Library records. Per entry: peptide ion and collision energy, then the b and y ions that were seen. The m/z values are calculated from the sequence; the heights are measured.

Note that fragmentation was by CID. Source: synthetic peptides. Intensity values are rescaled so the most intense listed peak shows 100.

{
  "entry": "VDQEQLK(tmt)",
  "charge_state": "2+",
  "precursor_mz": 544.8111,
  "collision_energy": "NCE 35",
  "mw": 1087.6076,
  "mass": [215.103,343.161,373.734,376.276,437.763,472.204,489.360,495.277,600.262,617.418,713.346,746.461,874.520],
  "i": [2,8,3,100,22,18,59,7,26,37,42,19,1],
  "ann": ["b2","b3","y4^2","y1","y5^2","b4","y2","y6^2","b5","y3","b6","y4","y5"]
}

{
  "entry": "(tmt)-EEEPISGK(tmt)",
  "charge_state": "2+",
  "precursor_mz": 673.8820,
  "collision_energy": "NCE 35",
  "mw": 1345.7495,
  "mass": [359.213,376.276,433.297,488.255,520.329,617.298,633.413,714.351,730.466,827.435,859.509,914.467,971.488,988.551],
  "i": [21,7,15,42,30,81,6,8,100,15,22,6,6,18],
  "ann": ["b1","y1","y2","b2","y3","b3","y4","b4","y5","b5","y6","b6","b7","y7"]
}

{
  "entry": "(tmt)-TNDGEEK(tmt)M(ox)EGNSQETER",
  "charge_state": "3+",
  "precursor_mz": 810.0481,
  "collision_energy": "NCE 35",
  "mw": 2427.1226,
  "mass": [560.288,746.352,754.869,777.375,783.380,841.896,875.394,920.407,934.928,1012.468,1127.513],
  "i": [67,11,22,22,100,11,11,11,44,22,11],
  "ann": ["b3","b5","b9^2","y11^2","b10^2","y12^2","b6","y8","y14^2","b14^2","b16^2"]
}

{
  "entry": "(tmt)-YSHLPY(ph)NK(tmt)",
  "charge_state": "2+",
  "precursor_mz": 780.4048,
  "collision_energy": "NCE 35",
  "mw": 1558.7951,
  "mass": [365.708,376.276,393.234,414.234,472.246,480.266,490.319,540.776,584.292,592.771,617.324,730.409,733.348,827.461,830.401,943.485,1070.491,1080.544,1167.576,1184.534],
  "i": [4,17,9,1,3,8,2,1,2,2,35,100,8,1,99,24,8,8,10,11],
  "ann": ["b4^2","y1","b1","b5^2","y5^2","b2","y2","y6^2","y7^2","b7^2","b3","b4","y3","b5","y4","y5","b6","y6","y7","b7"]
}

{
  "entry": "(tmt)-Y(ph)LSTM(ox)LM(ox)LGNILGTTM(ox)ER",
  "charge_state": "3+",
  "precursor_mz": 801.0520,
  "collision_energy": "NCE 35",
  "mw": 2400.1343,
  "mass": [304.162,451.197,473.200,525.766,552.245,554.277,586.284,610.819,653.292,673.316,684.336,710.314,740.879,774.364,814.396,823.398,864.920,908.436,921.399,936.482,964.978,1034.483,1050.525,1107.546,1181.519,1220.630,1294.603,1351.624],
  "i": [5,10,8,5,25,3,10,5,23,8,8,100,12,75,5,68,5,5,10,10,8,10,15,12,10,5,5,3],
  "ann": ["y2","y3","b1","y9^2","y4","y10^2","b2","y11^2","y5","b3","y12^2","y6","y13^2","b4","y14^2","y7","y15^2","y16^2","b5","y8","y17^2","b6","y9","y10","b7","y11","b8","b9"]
}

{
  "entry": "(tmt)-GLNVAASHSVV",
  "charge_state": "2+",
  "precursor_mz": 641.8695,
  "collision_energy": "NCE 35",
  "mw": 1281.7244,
  "mass": [441.246,490.280,528.278,533.796,583.330,599.315,613.387,684.424,755.461,842.493,979.552],
  "i": [5,41,5,100,73,3,8,11,27,35,5],
  "ann": ["y4","b8^2","y5","b9^2","b10^2","y6","b4","b5","b6","b7","b8"]
}

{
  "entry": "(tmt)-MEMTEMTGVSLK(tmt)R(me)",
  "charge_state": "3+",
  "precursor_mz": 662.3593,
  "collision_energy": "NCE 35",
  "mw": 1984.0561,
  "mass": [189.135,330.242,361.211,373.758,423.292,451.803,490.253,502.327,546.393,567.847,621.294,632.368,682.892,722.341,746.509,748.412,812.934,845.577,851.384,898.972,902.598,982.424,1003.646,1083.472,1134.687,1140.494,1239.562,1263.729,1326.594],
  "i": [4,5,16,9,3,8,38,14,11,57,21,24,10,19,22,69,64,7,77,100,20,26,11,12,4,20,7,2,2],
  "ann": ["y1","y3^2","b1","y4^2","y5^2","y6^2","b2","y7^2","y2","y8^2","b3","y9^2","y10^2","b4","y4","y11^2","y12^2","y5","b5","b12^2","y6","b6","y7","b7","y8","b8","b9","y9","b10"]
}

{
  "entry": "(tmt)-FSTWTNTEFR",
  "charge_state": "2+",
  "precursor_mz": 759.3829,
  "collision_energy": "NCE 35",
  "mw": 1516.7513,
  "mass": [322.187,377.239,451.230,464.271,527.751,552.278,565.318,571.267,666.321,751.398,767.368,852.445,953.448,966.488,1054.495,1067.536,1141.527,1196.578,1343.647],
  "i": [69,25,2,12,4,4,18,13,9,20,10,16,17,16,17,12,64,100,20],
  "ann": ["y2","b1","y3","b2","y8^2","y4","b3","y9^2","y5","b4","y6","b5","y7","b6","y8","b7","y9","b8","b9"]
}

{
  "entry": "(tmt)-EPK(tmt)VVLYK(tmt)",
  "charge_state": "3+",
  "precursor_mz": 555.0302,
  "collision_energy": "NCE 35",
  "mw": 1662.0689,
  "mass": [359.213,376.276,407.265,456.266,506.334,539.339,562.876,604.413,644.407,652.423,751.492,850.560,912.592,1124.744],
  "i": [27,10,10,28,46,19,13,3,12,100,15,3,1,2],
  "ann": ["b1","y1","b3^2","b2","b5^2","y2","b6^2","y6^2","b7^2","y3","y4","y5","b4","b6"]
}

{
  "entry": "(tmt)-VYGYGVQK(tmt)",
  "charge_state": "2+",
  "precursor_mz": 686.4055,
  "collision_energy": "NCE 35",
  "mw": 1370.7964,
  "mass": [329.239,376.276,412.247,440.758,492.302,504.334,522.290,549.323,603.403,660.424,712.387,769.408,823.488,868.477,880.509,996.535,1043.572],
  "i": [40,97,3,3,45,41,41,31,16,47,23,17,21,32,55,25,100],
  "ann": ["b1","y1","y5^2","y6^2","b2","y2","y7^2","b3","y3","y4","b4","b5","y5","b6","y6","b7","y7"]
}

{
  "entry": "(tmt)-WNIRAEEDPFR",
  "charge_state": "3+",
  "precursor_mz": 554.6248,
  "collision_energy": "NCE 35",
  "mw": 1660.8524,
  "mass": [175.119,400.242,419.240,500.282,530.292,564.804,622.317,670.843,744.378],
  "i": [2,1,32,3,1,2,100,2,3],
  "ann": ["y1","b4^2","y3","b6^2","b2","b7^2","b8^2","b9^2","b10^2"]
}

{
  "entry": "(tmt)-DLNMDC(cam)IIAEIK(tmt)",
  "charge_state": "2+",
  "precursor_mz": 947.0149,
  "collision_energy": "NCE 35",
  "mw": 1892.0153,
  "mass": [345.197,376.276,458.281,489.360,572.324,595.836,618.402,661.357,689.440,703.365,718.378,774.920,802.524,818.392,915.608,1075.638,1091.506,1190.665,1204.590,1275.627,1404.670,1517.754,1548.833],
  "i": [12,49,3,29,3,1,3,1,32,2,4,4,5,26,100,19,1,3,21,4,9,28,13],
  "ann": ["b1","y1","b2","y2","b3","y8^2","y3","y9^2","y4","b4","y10^2","y11^2","y5","b5","y6","y7","b7","y8","b8","b9","b10","b11","y11"]
}